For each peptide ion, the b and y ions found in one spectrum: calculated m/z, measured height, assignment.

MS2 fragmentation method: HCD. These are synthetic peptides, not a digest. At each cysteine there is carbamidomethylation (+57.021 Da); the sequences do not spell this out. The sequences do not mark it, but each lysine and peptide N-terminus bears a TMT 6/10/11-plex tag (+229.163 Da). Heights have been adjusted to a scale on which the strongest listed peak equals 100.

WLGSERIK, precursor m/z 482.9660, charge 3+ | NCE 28
245.184 8 y2²⁺
323.234 68 y3²⁺
376.276 100 y1
416.250 20 b1
459.782 13 y6²⁺
479.769 62 b6²⁺
489.360 79 y2
516.324 24 y7²⁺
529.334 20 b2
536.311 13 b7²⁺
586.355 22 b3
673.387 20 b4
802.430 20 b5

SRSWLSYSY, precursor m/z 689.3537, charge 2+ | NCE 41
182.081 100 y1
269.113 71 y2
317.202 11 b1
373.711 34 b4²⁺
430.253 33 b5²⁺
473.303 18 b2
473.769 61 b6²⁺
555.301 13 b7²⁺
560.335 21 b3
598.817 15 b8²⁺
746.415 39 b4
859.499 18 b5
946.531 43 b6
1061.505 7 y8

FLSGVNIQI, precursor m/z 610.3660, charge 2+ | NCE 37
132.102 3 y1
260.160 7 y2
377.239 9 b1
490.323 12 b2
577.355 11 b3
634.376 59 b4
733.445 43 b5
847.488 100 b6
960.572 8 b7

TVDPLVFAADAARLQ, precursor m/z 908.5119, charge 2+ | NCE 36
147.076 2 y1
260.160 3 y2
331.218 23 b1
416.262 1 y3
430.286 14 b2
487.299 2 y4
545.313 100 b3
558.336 42 y5
642.366 3 b4
673.363 3 y6
744.400 2 y7
755.450 11 b5
778.935 8 b13²⁺
815.437 4 y8
835.477 2 b14²⁺
854.518 12 b6
962.505 8 y9
1001.587 3 b7
1061.574 4 y10
1072.624 2 b8
1143.661 3 b9
1174.658 2 y11
1258.688 4 b10
1271.711 51 y12
1386.738 4 y13
1485.806 2 y14

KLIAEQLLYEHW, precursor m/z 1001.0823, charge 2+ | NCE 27
205.097 3 y1
342.156 74 y2
471.199 21 y3
571.371 5 b6²⁺
587.428 8 b1
627.913 18 b7²⁺
634.262 21 y4
684.455 41 b8²⁺
700.512 4 b2
747.346 9 y5
765.987 28 b9²⁺
813.596 7 b3
830.508 100 b10²⁺
860.430 4 y6
884.633 5 b4
899.037 99 b11²⁺
988.489 4 y7
1013.676 14 b5
1141.734 7 b6
1188.568 4 y9
1254.819 14 b7
1367.903 20 b8
1414.737 2 y11
1530.966 13 b9
1660.009 21 b10

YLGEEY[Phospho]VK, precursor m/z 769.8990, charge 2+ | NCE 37
376.276 72 y1
393.234 100 b1
475.344 22 y2
506.318 44 b2
563.339 18 b3
692.382 27 b4
718.374 13 y3
821.424 26 b5
847.416 8 y4
976.459 2 y5
1033.480 25 y6
1064.454 14 b6
1146.565 18 y7
1163.522 8 b7

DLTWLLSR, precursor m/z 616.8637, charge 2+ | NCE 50
175.119 78 y1
262.151 17 y2
345.197 87 b1
375.235 10 y3
458.281 54 b2
488.319 7 y4
559.329 100 b3
674.398 7 y5
745.408 26 b4
775.446 2 y6
858.492 3 b5
888.530 12 y7

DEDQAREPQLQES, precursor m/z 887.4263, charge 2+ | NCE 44
106.050 12 y1
235.092 2 y2
345.197 63 b1
363.151 3 y3
472.735 22 b6²⁺
474.240 26 b2
476.235 3 y4
537.257 7 b7²⁺
585.783 5 b8²⁺
589.267 100 b3
649.812 15 b9²⁺
701.346 12 y6
706.354 4 b10²⁺
717.325 41 b4
770.384 8 b11²⁺
788.362 21 b5
834.905 2 b12²⁺
944.464 2 b6
986.490 3 y8
1073.506 1 b7
1170.559 2 b8
1185.586 11 y10
1298.617 1 b9
1300.613 3 y11
1429.655 5 y12

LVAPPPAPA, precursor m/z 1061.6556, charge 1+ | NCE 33
187.108 17 y2
258.145 2 y3
343.254 23 b1
355.198 8 y4
442.323 41 b2
452.250 68 y5
513.360 89 b3
549.303 100 y6
610.413 17 b4
620.340 6 y7
875.555 5 b7

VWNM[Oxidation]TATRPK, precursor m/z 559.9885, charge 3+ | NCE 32
329.239 40 b1
401.261 40 y5²⁺
473.328 100 y2
515.318 20 b2
629.361 20 b3
675.364 40 y9²⁺

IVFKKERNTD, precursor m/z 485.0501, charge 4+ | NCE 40
134.045 23 y1
235.092 28 y2
343.254 72 b1
349.135 2 y3
435.307 66 b5³⁺
442.323 71 b2
450.270 3 y7³⁺
473.828 25 b4²⁺
478.321 100 b6³⁺
496.272 3 y6²⁺
499.293 10 y8³⁺
505.237 34 y4
530.355 19 b7³⁺
532.315 40 y9³⁺
634.279 7 y5
716.978 4 b6²⁺
748.435 7 y8²⁺
797.969 13 y9²⁺

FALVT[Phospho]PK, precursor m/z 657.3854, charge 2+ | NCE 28
376.276 4 y1
377.239 7 b1
448.276 7 b2
473.328 100 y2
561.360 10 b3
660.428 8 b4
753.411 1 y4
841.442 1 b5
866.495 1 y5
937.532 2 y6